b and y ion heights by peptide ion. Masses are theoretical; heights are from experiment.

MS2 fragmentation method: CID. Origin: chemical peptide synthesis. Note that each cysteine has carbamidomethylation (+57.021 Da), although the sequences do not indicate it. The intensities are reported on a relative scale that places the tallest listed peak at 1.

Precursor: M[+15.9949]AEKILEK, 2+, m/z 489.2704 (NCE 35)
147.113 : 0.22 <y_1>
219.080 : 0.32 <b_2>
276.155 : 0.30 <y_2>
315.713 : 0.03 <y_5^2>
348.122 : 0.41 <b_3>
351.696 : 0.02 <b_6^2>
380.234 : 0.40 <y_6^2>
389.239 : 0.53 <y_3>
415.753 : 0.12 <y_7^2>
416.218 : 0.02 <b_7^2>
476.217 : 0.09 <b_4>
502.324 : 0.42 <y_4>
589.301 : 0.30 <b_5>
630.419 : 0.79 <y_5>
702.385 : 0.50 <b_6>
759.461 : 0.76 <y_6>
830.498 : 0.23 <y_7>
831.428 : 1.00 <b_7>

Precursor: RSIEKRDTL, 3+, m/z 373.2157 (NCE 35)
132.102 : 0.07 <y_1>
233.150 : 0.31 <y_2>
243.637 : 0.01 <b_4^2>
244.140 : 0.04 <b_2>
307.685 : 0.05 <b_5^2>
316.690 : 1.00 <y_5^2>
357.224 : 0.19 <b_3>
385.735 : 0.05 <b_6^2>
437.753 : 0.01 <y_7^2>
443.249 : 1.00 <b_7^2>
481.269 : 0.04 <y_8^2>
486.267 : 0.62 <b_4>
493.773 : 0.38 <b_8^2>
504.278 : 0.13 <y_4>
614.362 : 0.02 <b_5>
632.373 : 0.07 <y_5>
761.415 : 0.01 <y_6>

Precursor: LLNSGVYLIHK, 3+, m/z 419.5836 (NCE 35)
199.132 : 0.14 <y_3^2>
227.175 : 0.09 <b_2>
337.205 : 0.03 <y_5^2>
397.256 : 0.02 <y_3>
458.766 : 0.03 <y_8^2>
510.340 : 0.01 <y_4>
515.788 : 1.00 <y_9^2>
572.330 : 0.25 <y_10^2>
673.403 : 0.03 <y_5>

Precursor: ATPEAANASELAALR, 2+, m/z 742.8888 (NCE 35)
288.203 : 0.01 <y_2>
359.240 : 0.05 <y_3>
430.277 : 0.03 <y_4>
470.225 : 0.01 <b_5>
541.262 : 0.02 <b_6>
543.361 : 0.03 <y_5>
656.846 : 1.00 <y_13^2>
672.404 : 0.02 <y_6>
726.342 : 0.03 <b_8>
759.436 : 0.07 <y_7>
830.473 : 0.03 <y_8>
942.416 : 0.01 <b_10>
944.516 : 0.06 <y_9>
1015.553 : 0.04 <y_10>
1055.500 : 0.02 <b_11>
1086.590 : 0.03 <y_11>
1126.537 : 0.04 <b_12>
1197.575 : 0.02 <b_13>
1310.659 : 0.02 <b_14>
1312.686 : 0.01 <y_13>

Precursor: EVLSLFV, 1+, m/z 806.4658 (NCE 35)
229.118 : 0.02 <b_2>
265.155 : 0.04 <y_2>
342.202 : 0.06 <b_3>
378.239 : 0.01 <y_3>
429.234 : 0.12 <b_4>
465.271 : 0.08 <y_4>
542.318 : 0.47 <b_5>
578.355 : 0.11 <y_5>
689.387 : 1.00 <b_6>

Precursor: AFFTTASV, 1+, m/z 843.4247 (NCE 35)
366.181 : 0.02 <b_3>
377.203 : 0.02 <y_4>
467.229 : 0.08 <b_4>
478.251 : 0.10 <y_5>
568.277 : 0.16 <b_5>
625.319 : 0.14 <y_6>
639.314 : 1.00 <b_6>
726.346 : 0.58 <b_7>

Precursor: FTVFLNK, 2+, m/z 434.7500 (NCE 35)
147.113 : 0.10 <y_1>
249.123 : 0.42 <b_2>
261.156 : 0.08 <y_2>
310.692 : 0.01 <y_5^2>
348.192 : 0.07 <b_3>
374.240 : 0.14 <y_3>
495.260 : 0.06 <b_4>
521.308 : 0.60 <y_4>
608.344 : 0.23 <b_5>
620.377 : 1.00 <y_5>
721.424 : 0.28 <y_6>
722.387 : 0.15 <b_6>

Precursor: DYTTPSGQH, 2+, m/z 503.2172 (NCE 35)
156.077 : 0.11 <y_1>
214.598 : 0.03 <y_4^2>
263.124 : 0.04 <y_5^2>
279.098 : 0.27 <b_2>
284.135 : 0.01 <y_2>
313.648 : 0.02 <y_6^2>
341.157 : 0.10 <y_3>
364.172 : 0.06 <y_7^2>
380.145 : 0.29 <b_3>
428.189 : 0.08 <y_4>
445.704 : 0.16 <y_8^2>
481.193 : 0.63 <b_4>
525.242 : 1.00 <y_5>
578.246 : 0.04 <b_5>
626.289 : 0.44 <y_6>
665.278 : 0.03 <b_6>
722.299 : 0.03 <b_7>
727.337 : 0.76 <y_7>
850.358 : 0.09 <b_8>

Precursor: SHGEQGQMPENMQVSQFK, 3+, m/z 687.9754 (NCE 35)
225.098 : 0.01 <b_2>
294.181 : 0.11 <y_2>
362.654 : 0.04 <b_7^2>
368.703 : 0.04 <y_6^2>
411.162 : 0.09 <b_4>
422.240 : 0.12 <y_3>
428.174 : 0.26 <b_8^2>
434.223 : 0.03 <y_7^2>
476.701 : 0.03 <b_9^2>
491.245 : 0.06 <y_8^2>
509.272 : 0.45 <y_4>
539.221 : 0.06 <b_5>
541.222 : 0.07 <b_10^2>
555.766 : 0.01 <y_9^2>
596.242 : 0.17 <b_6>
598.243 : 0.10 <b_11^2>
604.292 : 1.00 <y_10^2>
608.340 : 0.22 <y_5>
663.764 : 0.43 <b_12^2>
669.813 : 0.68 <y_11^2>
724.301 : 0.35 <b_7>
727.793 : 0.15 <b_13^2>
733.842 : 0.01 <y_12^2>
736.399 : 0.28 <y_6>
762.353 : 0.05 <y_13^2>
777.327 : 0.57 <b_14^2>
820.843 : 0.20 <b_15^2>
826.382 : 0.03 <y_14^2>
855.341 : 0.89 <b_8>
867.439 : 0.14 <y_7>
884.872 : 0.30 <b_16^2>
919.414 : 0.03 <y_16^2>
958.407 : 0.25 <b_17^2>
981.482 : 0.10 <y_8>
1081.437 : 0.05 <b_10>
1110.525 : 0.04 <y_9>
1195.480 : 0.02 <b_11>
1207.578 : 0.38 <y_10>
1338.618 : 0.02 <y_11>

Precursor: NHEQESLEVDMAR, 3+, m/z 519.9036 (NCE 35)
175.119 : 0.04 <y_1>
246.156 : 0.11 <y_2>
296.150 : 0.12 <y_5^2>
319.630 : 0.02 <b_5^2>
360.671 : 0.09 <y_6^2>
363.146 : 0.09 <b_6^2>
377.197 : 0.17 <y_3>
381.152 : 0.02 <b_3>
417.213 : 0.11 <y_7^2>
419.688 : 0.38 <b_7^2>
460.729 : 0.04 <y_8^2>
484.209 : 1.00 <b_8^2>
492.223 : 0.68 <y_4>
509.210 : 0.03 <b_4>
525.250 : 0.12 <y_9^2>
533.744 : 0.34 <b_9^2>
589.280 : 0.02 <y_10^2>
591.292 : 1.00 <y_5>
638.253 : 0.08 <b_5>
656.777 : 0.13 <b_11^2>
692.296 : 0.12 <b_12^2>
720.334 : 0.44 <y_6>
722.330 : 0.04 <y_12^2>
725.285 : 0.14 <b_6>
833.419 : 0.03 <y_7>
838.369 : 0.15 <b_7>
967.412 : 0.21 <b_8>

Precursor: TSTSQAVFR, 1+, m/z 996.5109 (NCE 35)
322.187 : 0.14 <y_2>
377.167 : 0.11 <b_4>
421.256 : 0.20 <y_3>
492.293 : 0.66 <y_4>
505.225 : 0.54 <b_5>
576.262 : 0.57 <b_6>
620.352 : 0.32 <y_5>
675.331 : 0.46 <b_7>
707.383 : 1.00 <y_6>
808.431 : 0.77 <y_7>
822.399 : 0.16 <b_8>
895.463 : 0.55 <y_8>

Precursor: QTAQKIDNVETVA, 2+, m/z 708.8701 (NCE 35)
230.114 : 0.01 <b_2>
290.171 : 0.04 <y_3>
301.151 : 0.01 <b_3>
419.214 : 0.08 <y_4>
429.209 : 0.08 <b_4>
499.767 : 0.01 <b_9^2>
518.282 : 0.02 <y_5>
557.304 : 0.10 <b_5>
558.798 : 0.06 <y_10^2>
564.288 : 0.09 <b_10^2>
594.317 : 0.02 <y_11^2>
614.812 : 0.69 <b_11^2>
632.325 : 0.08 <y_6>
644.841 : 0.02 <y_12^2>
664.346 : 1.00 <b_12^2>
670.388 : 0.08 <b_6>
785.415 : 0.08 <b_7>
860.436 : 0.02 <y_8>
899.458 : 0.09 <b_8>
988.531 : 0.04 <y_9>
998.527 : 0.24 <b_9>
1116.589 : 0.02 <y_10>
1127.569 : 0.18 <b_10>
1187.627 : 0.04 <y_11>
1228.617 : 0.04 <b_11>